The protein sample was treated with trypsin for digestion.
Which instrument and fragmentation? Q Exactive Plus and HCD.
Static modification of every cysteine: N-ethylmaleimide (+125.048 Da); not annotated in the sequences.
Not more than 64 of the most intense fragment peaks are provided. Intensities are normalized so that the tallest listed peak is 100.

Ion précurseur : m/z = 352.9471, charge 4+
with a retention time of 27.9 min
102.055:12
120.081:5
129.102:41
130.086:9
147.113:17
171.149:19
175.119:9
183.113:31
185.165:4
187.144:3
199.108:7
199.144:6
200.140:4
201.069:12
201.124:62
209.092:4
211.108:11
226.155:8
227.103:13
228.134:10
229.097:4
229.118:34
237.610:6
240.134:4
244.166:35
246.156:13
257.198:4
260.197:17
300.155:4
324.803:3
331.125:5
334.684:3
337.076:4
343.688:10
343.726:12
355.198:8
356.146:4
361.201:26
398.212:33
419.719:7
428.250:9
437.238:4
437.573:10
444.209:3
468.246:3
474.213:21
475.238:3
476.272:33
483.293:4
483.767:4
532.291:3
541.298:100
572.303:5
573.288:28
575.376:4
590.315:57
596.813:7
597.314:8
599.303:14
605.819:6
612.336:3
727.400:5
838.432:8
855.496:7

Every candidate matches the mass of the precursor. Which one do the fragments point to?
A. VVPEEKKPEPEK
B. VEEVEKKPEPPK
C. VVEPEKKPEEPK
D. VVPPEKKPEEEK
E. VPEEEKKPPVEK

Option: C; peptide: VVEPEKKPEEPK. In terms of matched b and y ions, the counts are 9 for A, 4 for B, 12 for C, 4 for D and 2 for E.

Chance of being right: 0.99
Assigned peaks: 147.113 y1+ | 244.166 y2+ | 599.303 y5+ | 300.155 y5++ | 727.400 y6+ | 855.496 y7+ | 428.250 y7++ | 541.298 y9++ | 361.201 y9+++ | 605.819 y10++ | 437.238 y11+++ | 199.144 b2+ | 129.102 y1-H2O+ | 130.086 y1-NH3+ | 226.155 y2-H2O+ | 355.198 y3-H2O+ | 483.767 y8-H2O++ | 532.291 y9-H2O++ | 596.813 y10-H2O++ | 171.149 a2+ | 356.146 internal EPE | 483.293 internal PEKK | 102.055 Imm-E | 597.314 y10-H2O++ M+1